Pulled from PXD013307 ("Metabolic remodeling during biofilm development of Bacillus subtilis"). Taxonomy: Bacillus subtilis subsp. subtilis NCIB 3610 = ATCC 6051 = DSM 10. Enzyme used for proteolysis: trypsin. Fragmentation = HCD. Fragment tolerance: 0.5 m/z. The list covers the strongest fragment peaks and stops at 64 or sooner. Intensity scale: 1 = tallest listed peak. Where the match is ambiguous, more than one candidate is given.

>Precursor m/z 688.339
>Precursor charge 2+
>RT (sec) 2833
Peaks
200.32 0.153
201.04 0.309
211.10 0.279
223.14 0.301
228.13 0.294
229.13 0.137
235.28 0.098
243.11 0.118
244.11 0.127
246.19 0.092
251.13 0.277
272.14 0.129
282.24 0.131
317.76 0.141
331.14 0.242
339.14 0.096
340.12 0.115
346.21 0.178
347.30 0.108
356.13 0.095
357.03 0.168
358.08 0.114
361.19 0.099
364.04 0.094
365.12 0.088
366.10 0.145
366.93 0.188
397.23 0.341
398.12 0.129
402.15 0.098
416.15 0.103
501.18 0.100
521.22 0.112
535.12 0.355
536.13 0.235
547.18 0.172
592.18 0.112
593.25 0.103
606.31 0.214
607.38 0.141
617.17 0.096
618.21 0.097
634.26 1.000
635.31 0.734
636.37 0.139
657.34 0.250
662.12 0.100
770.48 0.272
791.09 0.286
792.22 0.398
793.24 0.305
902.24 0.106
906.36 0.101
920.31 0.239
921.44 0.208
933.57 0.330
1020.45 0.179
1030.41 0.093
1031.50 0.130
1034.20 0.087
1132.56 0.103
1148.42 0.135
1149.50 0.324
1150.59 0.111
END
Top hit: NLENIAEC[+57.0215]WVK (probable)
Monoisotopic mass: 1374.6602 Da
Intensity explained: 14%
Cleavages seen: 6 of 10
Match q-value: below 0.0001
From protein: Polyketide synthase PksM (pksM, P40872)
Organism: Bacillus subtilis
Annotation: b(2)-NH3+ 211.10 | b(2)+ 228.13 | y(2)+ 246.19 | b(3)-H2O+ 339.14 | b(3)-NH3+ 340.12 | b(3)+ 357.03 | y(5)++ 361.19 | y(4)+ 592.18 | y(6)+ 792.22 | y(9)+ 1148.42